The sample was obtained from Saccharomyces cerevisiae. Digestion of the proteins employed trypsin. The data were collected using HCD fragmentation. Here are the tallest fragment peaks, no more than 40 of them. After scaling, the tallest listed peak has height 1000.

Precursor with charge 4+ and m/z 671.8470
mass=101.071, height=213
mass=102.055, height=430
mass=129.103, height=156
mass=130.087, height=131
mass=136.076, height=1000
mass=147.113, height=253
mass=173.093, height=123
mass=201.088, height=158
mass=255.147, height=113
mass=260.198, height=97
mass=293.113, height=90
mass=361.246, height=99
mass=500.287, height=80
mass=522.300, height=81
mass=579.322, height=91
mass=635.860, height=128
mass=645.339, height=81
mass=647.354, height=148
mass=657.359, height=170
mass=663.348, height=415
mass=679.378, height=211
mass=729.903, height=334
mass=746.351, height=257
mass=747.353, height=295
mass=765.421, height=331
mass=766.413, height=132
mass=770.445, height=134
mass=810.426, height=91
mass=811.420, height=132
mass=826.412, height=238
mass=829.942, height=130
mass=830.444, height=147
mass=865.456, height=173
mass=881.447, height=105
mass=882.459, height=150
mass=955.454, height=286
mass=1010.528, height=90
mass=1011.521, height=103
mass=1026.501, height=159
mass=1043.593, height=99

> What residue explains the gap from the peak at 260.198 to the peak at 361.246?
The two peaks differ by 101.048; this matches threonine (T), residue mass 101.048.

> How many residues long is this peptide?
24 residues.

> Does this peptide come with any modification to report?
No, none.

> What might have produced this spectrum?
{"KGNVTYYEAEATSINPDRNTVTIK": "very strong, 99%"}

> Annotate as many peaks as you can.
{"imm(E)": 102.055, "y1-H2O": 129.103, "y1-NH3": 130.087, "imm(Y)": 136.076, "y1": 147.113, "AT internal": 173.093, "EA internal": 201.088, "y2": 260.198, "YE internal": 293.113, "y3": 361.246, "b5": 500.287, "y9++": 522.300, "y10++": 579.322, "y11++": 635.860, "b6-H2O": 645.339, "b6": 663.348, "y12++": 679.378, "y13++": 729.903, "y14++": 765.421, "b7": 826.412, "y15++": 829.942, "y15++ isotope": 830.444, "y16++": 865.456, "b8": 955.454, "y18++": 1011.521, "b9": 1026.501, "y9": 1043.593}

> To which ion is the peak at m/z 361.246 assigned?
The ion y3 gives the peak at m/z 361.246; it corresponds to the last 3 residues (TIK), charge 1+.

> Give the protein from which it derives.
Rotenone-insensitive NADH-ubiquinone oxidoreductase, mitochondrial (NDI1, P32340), residues 119 to 142.